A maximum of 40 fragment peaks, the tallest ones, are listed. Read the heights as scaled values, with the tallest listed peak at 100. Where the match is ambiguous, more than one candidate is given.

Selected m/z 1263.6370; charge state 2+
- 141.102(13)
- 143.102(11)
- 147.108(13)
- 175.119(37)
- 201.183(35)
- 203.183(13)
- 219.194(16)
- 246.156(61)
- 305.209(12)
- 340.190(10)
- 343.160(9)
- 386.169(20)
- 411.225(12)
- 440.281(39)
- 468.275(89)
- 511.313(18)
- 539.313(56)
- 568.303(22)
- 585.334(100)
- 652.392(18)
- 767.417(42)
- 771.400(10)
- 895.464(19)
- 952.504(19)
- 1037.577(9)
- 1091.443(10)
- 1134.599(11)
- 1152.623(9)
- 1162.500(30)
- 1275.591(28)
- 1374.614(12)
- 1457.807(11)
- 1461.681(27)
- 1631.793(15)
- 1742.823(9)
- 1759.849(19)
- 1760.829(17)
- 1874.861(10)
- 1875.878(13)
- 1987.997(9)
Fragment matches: 585.334 y5, 468.275 b1, 246.156 y2, 539.313 b2, 767.417 b4, 440.281 a1, 175.119 y1, 1162.500 y10, 1275.591 y11, 1461.681 y13, 568.303 y5-NH3, 1759.849 y16, 952.504 b6, 511.313 a2, 652.392 b3, 1631.793 y15, 1875.878 y17 M+1, 411.225 PLEA internal, 1134.599 b8-H2O, 771.400 y7, 1874.861 y17, 1742.823 y16-NH3, 1152.623 b8
Proposed peptides:
#1 (+304.21)-YALDQGLSVIAC(+57.02)C(+57.02)GEPLEAR (firm)
Mods: an iTRAQ 8-plex tag on the N-terminus, carbamidomethylation on C12 and carbamidomethylation on C13
Formula: C101[13C]7H176N29[15N]O35S2
Calculated monoisotopic mass: 2525.2561 Da
Mass error: +1.3 ppm
Intensity explained: 74%
Protein: Triosephosphate isomerase/glyceraldehyde-3-phosphate dehydrogenase (TPI-GapC3, Q9LE93)
Protein positions: 139-158
Protein's organism: Phaeodactylum tricornutum
Neutral mass: 2525.259 Da

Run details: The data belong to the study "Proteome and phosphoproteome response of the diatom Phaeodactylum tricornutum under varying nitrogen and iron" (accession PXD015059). Sample from Phaeodactylum tricornutum. The sample: material: cells. Protein digestion was performed with trypsin. The peptides were measured on LTQ Orbitrap Velos.